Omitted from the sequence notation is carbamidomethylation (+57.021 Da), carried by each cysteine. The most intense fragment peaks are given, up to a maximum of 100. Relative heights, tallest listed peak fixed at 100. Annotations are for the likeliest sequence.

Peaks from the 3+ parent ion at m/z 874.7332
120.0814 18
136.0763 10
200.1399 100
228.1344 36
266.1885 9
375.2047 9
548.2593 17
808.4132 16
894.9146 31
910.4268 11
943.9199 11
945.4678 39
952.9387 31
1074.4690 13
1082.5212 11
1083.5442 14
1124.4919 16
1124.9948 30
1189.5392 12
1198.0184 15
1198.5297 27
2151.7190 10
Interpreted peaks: [(120.0814, "imm(F)"), (200.1399, "a2"), (228.1344, "b2"), (375.2047, "b3"), (548.2593, "y5"), (808.4132, "y7"), (894.9146, "y16(2+)"), (943.9199, "y17-17(2+)"), (945.4678, "y8"), (1082.5212, "y9"), (1124.4919, "y20(2+)"), (1124.9948, "y20(2+) iso1"), (1198.0184, "y21(2+)"), (1198.5297, "y21(2+) iso1")]
Peptide call: NIFTNEDGSESQAFHHFLGGMQR
Match confidence: 90%
Modifications: none
Molecular formula: C113H164N34O37S
Precursor error: +2.3 ppm
Cleavages seen: 7 of 22
Species: Brucella abortus
Order not fixed by the main ion series: N1-I2, T4-D7, G8-F14, F17-L18, G19-R23

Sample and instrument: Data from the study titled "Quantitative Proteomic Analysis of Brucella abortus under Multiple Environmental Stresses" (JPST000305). This one is from Brucella abortus. Cells were washed, sonicated in lysis buffer, then proteins were reduced, alkylated and trypsin-digested in solution. Nano-LC C18, 195 min gradient, Q Exactive HF, data-dependent top-15 HCD, label-free quantification with Proteome Discoverer/SEQUEST. Sample details: strain: 104-M; material: cells. Protein cleavage by trypsin.